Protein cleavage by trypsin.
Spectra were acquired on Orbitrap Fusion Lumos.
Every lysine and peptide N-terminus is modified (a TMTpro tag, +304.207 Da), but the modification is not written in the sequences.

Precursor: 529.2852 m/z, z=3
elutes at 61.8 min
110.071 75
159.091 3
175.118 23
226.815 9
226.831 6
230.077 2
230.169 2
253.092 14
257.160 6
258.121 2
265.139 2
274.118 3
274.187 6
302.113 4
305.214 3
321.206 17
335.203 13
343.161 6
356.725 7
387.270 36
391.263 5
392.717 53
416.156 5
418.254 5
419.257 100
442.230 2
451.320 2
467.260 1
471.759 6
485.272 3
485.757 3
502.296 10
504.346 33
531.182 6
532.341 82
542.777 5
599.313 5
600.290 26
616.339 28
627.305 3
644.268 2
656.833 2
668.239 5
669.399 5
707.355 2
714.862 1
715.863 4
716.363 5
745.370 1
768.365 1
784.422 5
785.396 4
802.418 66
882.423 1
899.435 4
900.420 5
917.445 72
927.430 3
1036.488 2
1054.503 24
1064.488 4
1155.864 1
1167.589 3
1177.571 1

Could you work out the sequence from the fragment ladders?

The precursor is at m/z 529.2852, its charge is 3+, and its neutral mass is 1584.834 Da.

y ions, from the C-terminus, starting at water plus a proton (19.018):
y1 175.118: +156.100 = R
y2 274.187: +99.069 = V
y3 387.270: +113.083 = L/I
y4 502.296: +115.026 = D
y5 616.339: +114.043 = N
y6 802.418: +186.079 = W
y7 917.445: +115.027 = D
y8 1054.503: +137.058 = H
y9 1167.589: +113.086 = L/I
Subtracting the last y ion from MH+: 418.25 = N with the terminal +304.21

From a start of one proton (1.007), the b ions read from the N-terminal end:
b1 419.257: +418.250 = N with the terminal +304.21
b2 532.341: +113.084 = L/I
b3 669.399: +137.058 = H
b4 784.422: +115.023 = D

The matching sequence is NIHDWNDLVR, which has a calculated mass of 1584.833 Da. Telling L from I takes more than these masses.

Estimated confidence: 0.99
Annotation: immonium H at 110.07, immonium W at 159.09, y1 at 175.12, internal ND at 230.08, internal HD at 253.09, y2-17 at 257.16, internal DW-28 at 274.12, y2 at 274.19, internal DW at 302.11, tag ion at 305.21, b3^2+ at 335.20, internal NDL at 343.16, y3 at 387.27, a1 at 391.26, b4^2+ at 392.72, internal DWN at 416.16, b1 at 419.26, internal NDLV at 442.23, y4-17 at 485.27, b5^2+ at 485.76, y4 at 502.30, a2 at 504.35, internal DWND at 531.18, b2 at 532.34, b6^2+ at 542.78, y5-17 at 599.31, b7^2+ at 600.29, y5 at 616.34, b8^2+ at 656.83, b3 at 669.40, b4 at 784.42, y6-17 at 785.40, y6 at 802.42, y7-18 at 899.44, y7-17 at 900.42, y7 at 917.45, y8-18 at 1036.49, y8 at 1054.50, y9 at 1167.59